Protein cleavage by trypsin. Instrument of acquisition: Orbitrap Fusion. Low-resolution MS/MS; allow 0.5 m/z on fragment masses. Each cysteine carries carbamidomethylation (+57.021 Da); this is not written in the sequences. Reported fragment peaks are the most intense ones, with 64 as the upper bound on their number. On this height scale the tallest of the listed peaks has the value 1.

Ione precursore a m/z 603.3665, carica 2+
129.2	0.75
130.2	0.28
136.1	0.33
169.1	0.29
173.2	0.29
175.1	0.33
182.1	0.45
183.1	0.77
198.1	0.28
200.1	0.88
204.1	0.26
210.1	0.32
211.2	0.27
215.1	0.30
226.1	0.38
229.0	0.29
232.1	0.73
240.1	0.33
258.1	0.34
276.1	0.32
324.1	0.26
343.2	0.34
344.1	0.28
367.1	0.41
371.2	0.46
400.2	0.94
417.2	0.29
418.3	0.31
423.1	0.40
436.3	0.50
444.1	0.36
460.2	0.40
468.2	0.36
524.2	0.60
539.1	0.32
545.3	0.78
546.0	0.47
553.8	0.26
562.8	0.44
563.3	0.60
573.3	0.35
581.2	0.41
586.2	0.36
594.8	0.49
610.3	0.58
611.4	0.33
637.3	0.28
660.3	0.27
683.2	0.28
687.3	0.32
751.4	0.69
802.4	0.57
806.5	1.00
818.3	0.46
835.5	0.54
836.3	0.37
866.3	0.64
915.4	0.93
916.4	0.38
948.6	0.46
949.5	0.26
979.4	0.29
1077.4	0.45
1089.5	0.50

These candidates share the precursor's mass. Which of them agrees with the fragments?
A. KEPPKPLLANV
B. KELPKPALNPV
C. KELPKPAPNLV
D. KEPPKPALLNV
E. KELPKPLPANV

E (KELPKPLPANV). Matches (b and y ions) = 6 for A, 11 for B, 10 for C, 6 for D and 13 for E.

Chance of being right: 99%
Peak annotations:
- 215.1: y(2)-NH3
- 232.1: y(2)
- 240.1: b(2)-H2O
- 258.1: b(2)
- 343.2: a(3)
- 371.2: b(3)
- 400.2: y(4)
- 418.3: y(8)++
- 468.2: b(4)
- 610.3: y(6)
- 806.5: b(7)
- 835.5: y(8)
- 836.3: y(8) 13C
- 948.6: y(9)
- 949.5: y(9) 13C